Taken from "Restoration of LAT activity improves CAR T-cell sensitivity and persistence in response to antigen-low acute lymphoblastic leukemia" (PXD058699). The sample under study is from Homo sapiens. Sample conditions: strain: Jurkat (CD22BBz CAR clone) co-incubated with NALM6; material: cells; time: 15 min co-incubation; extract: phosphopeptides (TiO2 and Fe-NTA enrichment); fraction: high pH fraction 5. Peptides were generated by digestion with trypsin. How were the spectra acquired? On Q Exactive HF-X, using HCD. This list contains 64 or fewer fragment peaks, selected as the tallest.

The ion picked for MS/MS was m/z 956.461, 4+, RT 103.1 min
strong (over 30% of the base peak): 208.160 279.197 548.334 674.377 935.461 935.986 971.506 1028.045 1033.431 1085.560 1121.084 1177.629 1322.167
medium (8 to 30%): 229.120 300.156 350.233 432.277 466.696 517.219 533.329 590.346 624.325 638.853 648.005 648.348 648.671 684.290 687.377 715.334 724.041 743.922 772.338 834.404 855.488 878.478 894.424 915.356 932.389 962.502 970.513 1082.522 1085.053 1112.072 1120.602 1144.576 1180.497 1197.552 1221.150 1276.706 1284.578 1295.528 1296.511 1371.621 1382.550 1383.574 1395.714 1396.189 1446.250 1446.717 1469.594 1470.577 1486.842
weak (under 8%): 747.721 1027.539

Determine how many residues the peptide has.
Peptide length = 38 residues.

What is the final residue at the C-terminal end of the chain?
K = lysine.

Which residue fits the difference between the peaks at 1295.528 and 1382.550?
The peaks are 87.022 apart, matching serine (S) with residue mass 87.032.

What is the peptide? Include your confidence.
{"K(+4.03)EGITGPPADSSK(+4.03)PIGPDDAIDALSSDFTC(+57.02)GS(+79.97)PTAAGK(+4.03)": 0.99}

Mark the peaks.
208.160	y2
279.197	y3
350.233	y4
548.334	y6
715.334	y7
932.389	y9
466.696	y9^2+
1033.431	y10
517.219	y10^2+
1180.497	y11
1295.528	y12
1382.550	y13
1469.594	y14
432.277	b4
533.329	b5
590.346	b6
855.488	b9
970.513	b10
1144.576	b12
1276.706	b13
638.853	b13^2+
687.377	b14^2+
1486.842	b15
743.922	b15^2+
878.478	b18^2+
935.986	b19^2+
624.325	b19^3+
971.506	b20^2+
648.005	b20^3+
1028.045	b21^2+
1085.560	b22^2+
724.041	b22^3+
1121.084	b23^2+
747.721	b23^3+
1177.629	b24^2+
1221.150	b25^2+
1322.167	b27^2+
1395.714	b28^2+
674.377	y8-H3PO4
834.404	y9-H3PO4
915.356	y9-NH3
935.461	y10-H3PO4
1082.522	y11-H3PO4
1197.552	y12-H3PO4
1284.578	y13-H3PO4
1371.621	y14-H3PO4
962.502	b20-H2O^2+
1112.072	b23-H2O^2+
229.120	internal ID
300.156	internal EGI

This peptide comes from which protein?
Calpastatin (CAST, P20810), residues 212 to 249.

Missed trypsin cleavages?
No site was missed.

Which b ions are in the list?
b4, b5, b6, b9, b10, b12, b13, b14, b15, b18, b19, b20, b21, b22, b23, b24, b25, b27 and b28.